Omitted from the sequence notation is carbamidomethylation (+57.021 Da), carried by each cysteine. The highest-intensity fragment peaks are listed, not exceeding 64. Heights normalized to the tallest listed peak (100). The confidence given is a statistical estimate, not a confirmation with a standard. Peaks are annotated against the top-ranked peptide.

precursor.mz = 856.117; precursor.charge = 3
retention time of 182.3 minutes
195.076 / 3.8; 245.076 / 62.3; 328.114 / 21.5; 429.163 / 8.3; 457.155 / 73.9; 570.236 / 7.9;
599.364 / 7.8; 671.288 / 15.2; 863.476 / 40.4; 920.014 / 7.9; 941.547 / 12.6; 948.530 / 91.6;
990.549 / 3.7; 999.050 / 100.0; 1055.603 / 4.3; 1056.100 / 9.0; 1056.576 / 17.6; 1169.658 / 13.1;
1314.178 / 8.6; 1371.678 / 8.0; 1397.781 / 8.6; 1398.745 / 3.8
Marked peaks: 599.364 -> y6, 941.547 -> y9 +VKD, 1056.576 -> y10 +D, 1169.658 -> y11 +L, 1397.781 -> y13 +EV, 863.476 -> y16^2+ +TNI, 920.014 -> y17^2+ +L, 948.530 -> y18^2+ +G, 999.050 -> y19^2+ +T, 1055.603 -> y20^2+ +L, 328.114 -> b3 +(pyro)-QTD, 457.155 -> b4 +E, 570.236 -> b5 +L, 671.288 -> b6 +T, 990.549 -> y19-17^2+, 195.076 -> b2-18, 429.163 -> a4, 245.076 -> int(DE), 1056.100 -> y20^2+ 13C
Candidate: (pyro)-QTDELTGLTNIEVLDVKDRPAAGK
Confidence in the match: 90%
Matched intensity: 96%
Cleavages seen: 11 of 23
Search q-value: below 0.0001
Protein: DNA-directed RNA polymerase subunit beta' (rpoC, Q88QP1)
Protein positions: 1049-1072
Organism: Pseudomonas putida
Neutral mass: 2565.329 Da

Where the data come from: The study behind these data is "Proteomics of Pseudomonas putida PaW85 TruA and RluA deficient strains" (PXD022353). Source species: Pseudomonas putida KT2440. Sample conditions: strain: PaW85 (KT2440 isogenic); material: whole cells; genotype: rluA deletion; medium: M9 glucose + casamino acids; time: mid-log phase. Digestion was done with trypsin. MS/MS acquired on LTQ Orbitrap XL.